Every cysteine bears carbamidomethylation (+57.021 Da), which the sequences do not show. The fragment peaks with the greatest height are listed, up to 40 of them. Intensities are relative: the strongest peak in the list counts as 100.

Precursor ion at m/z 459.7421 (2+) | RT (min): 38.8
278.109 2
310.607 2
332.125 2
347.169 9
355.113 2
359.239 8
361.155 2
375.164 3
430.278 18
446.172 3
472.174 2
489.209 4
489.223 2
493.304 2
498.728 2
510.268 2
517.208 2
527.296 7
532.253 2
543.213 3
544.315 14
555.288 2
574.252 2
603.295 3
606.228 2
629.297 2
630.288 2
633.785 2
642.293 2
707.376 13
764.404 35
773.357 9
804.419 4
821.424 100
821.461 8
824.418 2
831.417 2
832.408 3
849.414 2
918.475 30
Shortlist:
1) PGGYNAAIR | high, 99%
Mods: none | Calculated monoisotopic mass: 917.4719 Da | Intensity explained: 78% | Bonds covered: 6 of 8 | Protein: Dihydrolipoyl dehydrogenase (CCNA_00346, A0A0H3C3C8) | Protein positions: 13-21 | Taxon: Caulobacter vibrioides | Cleavage: one end was not made by the enzyme
Explained peaks: 347.169 a4, 359.239 y3, 375.164 b4, 430.278 y4, 472.174 b5-NH3, 489.209 b5, 527.296 y5-NH3, 543.213 b6-NH3, 544.315 y5, 707.376 y6, 764.404 y7, 821.424 y8, 918.475 prec

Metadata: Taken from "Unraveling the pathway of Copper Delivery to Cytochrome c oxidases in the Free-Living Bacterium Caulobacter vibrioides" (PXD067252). The sample was sourced from Caulobacter vibrioides NA1000. The sample: strain: NA1000; material: whole cells. Peptides were generated by digestion with trypsin. What were the spectra measured on? timsTOF Pro.